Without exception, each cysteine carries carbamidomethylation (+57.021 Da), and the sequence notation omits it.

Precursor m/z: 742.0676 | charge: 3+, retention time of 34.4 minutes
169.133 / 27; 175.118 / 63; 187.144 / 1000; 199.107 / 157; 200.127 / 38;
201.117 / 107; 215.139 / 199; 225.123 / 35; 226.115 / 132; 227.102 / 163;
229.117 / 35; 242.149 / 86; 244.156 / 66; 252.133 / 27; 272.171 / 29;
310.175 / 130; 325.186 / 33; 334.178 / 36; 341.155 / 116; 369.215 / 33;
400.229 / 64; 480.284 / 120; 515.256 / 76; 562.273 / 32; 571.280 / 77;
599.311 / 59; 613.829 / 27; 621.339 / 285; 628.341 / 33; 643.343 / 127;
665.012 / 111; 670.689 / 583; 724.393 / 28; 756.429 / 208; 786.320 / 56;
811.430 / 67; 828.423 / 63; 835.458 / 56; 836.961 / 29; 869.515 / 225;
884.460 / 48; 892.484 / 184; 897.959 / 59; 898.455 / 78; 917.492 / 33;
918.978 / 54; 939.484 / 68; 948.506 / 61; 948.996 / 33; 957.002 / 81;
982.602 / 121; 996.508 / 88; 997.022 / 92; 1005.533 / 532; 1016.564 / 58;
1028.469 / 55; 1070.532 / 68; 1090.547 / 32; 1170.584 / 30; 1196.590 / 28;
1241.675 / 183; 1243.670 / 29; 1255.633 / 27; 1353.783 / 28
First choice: TLPENTTNENKLILYGLYK (99%)
Formula: C101H162N24O32; Calculated mass: 2223.1787 Da; Precursor error: +1.0 ppm; Share of listed intensity explained: 61%; Bonds covered: 11 of 18; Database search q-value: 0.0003; Observed mass: 2223.181 Da
Annotation: a2 at 187.144 | internal-PE-CO at 199.107 | b2 at 215.139 | internal-PE at 227.102 | y2 at 310.175 | internal-LYG at 334.178 | y4 at 480.284 | y5 at 643.343 | y17(3+) at 670.689 | y6 at 756.429 | y14(2+) at 835.458 | y7 at 869.515 | y15(2+) at 892.484 | y16-NH3(2+) at 948.506 | b17-H2O(2+) at 948.996 | y16(2+) at 957.002 | y8 at 982.602 | y17-H2O(2+) at 996.508 | y17-NH3(2+) at 997.022 | y17(2+) at 1005.533 | y11 at 1353.783

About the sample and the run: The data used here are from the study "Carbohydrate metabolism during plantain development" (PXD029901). The sample is from Musa AAB Group. Lyophilized fruit pulp; phenol extraction with ammonium acetate precipitation; 20 µg protein trypsin digested, C18 spin column cleanup; Ultimate 3000 UPLC with Q Exactive Orbitrap; label-free quantification in Progenesis with Mascot search. Sample details: material: fruit pulp; extract: phenol extraction, ammonium acetate precipitation, tryptic digest. Proteins were cut into peptides with trypsin. The mass spectrometer used for acquisition was Q Exactive.